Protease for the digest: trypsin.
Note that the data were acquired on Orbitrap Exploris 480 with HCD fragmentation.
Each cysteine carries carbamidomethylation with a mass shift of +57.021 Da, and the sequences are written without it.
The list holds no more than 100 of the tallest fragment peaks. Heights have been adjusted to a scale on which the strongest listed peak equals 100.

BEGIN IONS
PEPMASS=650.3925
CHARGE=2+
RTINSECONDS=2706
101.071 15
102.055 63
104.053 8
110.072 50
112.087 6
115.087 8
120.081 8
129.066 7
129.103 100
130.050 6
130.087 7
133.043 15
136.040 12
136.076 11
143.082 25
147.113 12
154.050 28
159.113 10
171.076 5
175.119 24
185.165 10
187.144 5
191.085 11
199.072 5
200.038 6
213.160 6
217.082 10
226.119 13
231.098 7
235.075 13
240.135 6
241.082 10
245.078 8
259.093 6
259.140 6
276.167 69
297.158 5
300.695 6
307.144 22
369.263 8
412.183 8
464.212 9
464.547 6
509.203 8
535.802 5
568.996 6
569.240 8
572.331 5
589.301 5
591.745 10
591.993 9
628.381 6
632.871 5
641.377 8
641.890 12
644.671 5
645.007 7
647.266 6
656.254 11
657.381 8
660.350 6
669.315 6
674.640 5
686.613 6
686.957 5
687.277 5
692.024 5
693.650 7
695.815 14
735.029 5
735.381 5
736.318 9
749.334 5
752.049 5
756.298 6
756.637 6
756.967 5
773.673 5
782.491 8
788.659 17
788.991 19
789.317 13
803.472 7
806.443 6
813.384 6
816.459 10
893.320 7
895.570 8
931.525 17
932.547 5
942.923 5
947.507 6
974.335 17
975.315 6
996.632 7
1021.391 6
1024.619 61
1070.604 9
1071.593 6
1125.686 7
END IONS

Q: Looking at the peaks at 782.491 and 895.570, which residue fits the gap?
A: The separation is 113.079, consistent with leucine or isoleucine (L/I) at residue mass 113.084.

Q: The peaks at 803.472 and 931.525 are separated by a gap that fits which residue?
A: gap=128.053; residue=glutamine (Q); residue mass=128.059

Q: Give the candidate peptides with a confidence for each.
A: VLRQSVVLETR (0.99)

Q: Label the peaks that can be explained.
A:
101.071: Q immonium
102.055: E immonium
112.087: R-NH3 immonium
175.119: y(1)
185.165: a(2)
213.160: b(2)
259.140: y(2)-NH3
276.167: y(2)
369.263: b(3)
535.802: y(9)-NH3^2+
782.491: b(7)
803.472: y(7)
895.570: b(8)
931.525: y(8)
1024.619: b(9)
1070.604: y(9)-NH3

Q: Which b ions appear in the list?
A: b2, b3, b7, b8 and b9.

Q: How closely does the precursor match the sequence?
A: From the calculated m/z, 650.3908, an error of +2.6 ppm follows.